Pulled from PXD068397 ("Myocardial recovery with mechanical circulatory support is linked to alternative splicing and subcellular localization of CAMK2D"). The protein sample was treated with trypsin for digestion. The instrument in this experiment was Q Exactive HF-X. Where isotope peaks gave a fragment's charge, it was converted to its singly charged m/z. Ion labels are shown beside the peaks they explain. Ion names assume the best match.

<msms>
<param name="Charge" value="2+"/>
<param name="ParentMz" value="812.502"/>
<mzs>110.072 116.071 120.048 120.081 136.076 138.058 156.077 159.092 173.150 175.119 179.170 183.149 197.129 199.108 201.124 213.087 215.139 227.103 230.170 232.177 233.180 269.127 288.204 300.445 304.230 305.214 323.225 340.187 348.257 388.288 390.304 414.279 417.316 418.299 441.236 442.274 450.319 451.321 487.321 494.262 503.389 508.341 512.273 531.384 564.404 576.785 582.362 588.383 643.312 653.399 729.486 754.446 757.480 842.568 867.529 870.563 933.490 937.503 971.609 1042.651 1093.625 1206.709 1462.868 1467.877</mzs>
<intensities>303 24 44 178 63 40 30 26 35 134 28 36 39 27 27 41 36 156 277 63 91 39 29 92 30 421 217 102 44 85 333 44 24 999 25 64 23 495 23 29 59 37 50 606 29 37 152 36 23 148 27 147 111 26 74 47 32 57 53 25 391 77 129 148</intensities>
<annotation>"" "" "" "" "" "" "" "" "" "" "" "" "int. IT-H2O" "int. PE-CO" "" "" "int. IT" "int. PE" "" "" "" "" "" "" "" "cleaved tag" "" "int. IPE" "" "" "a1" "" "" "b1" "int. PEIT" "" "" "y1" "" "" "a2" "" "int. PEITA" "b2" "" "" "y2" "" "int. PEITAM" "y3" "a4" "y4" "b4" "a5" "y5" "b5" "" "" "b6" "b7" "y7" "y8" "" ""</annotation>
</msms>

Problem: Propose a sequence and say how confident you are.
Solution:
1. (+304.21)-IIPEITAMK(+304.21) (almost certain)

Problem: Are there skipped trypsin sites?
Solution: No.

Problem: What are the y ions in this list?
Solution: y1, y2, y3, y4, y5, y7 and y8.

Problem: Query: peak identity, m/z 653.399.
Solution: m/z 653.399 represents y3, namely the last 3 residues (AMK), charge 1+.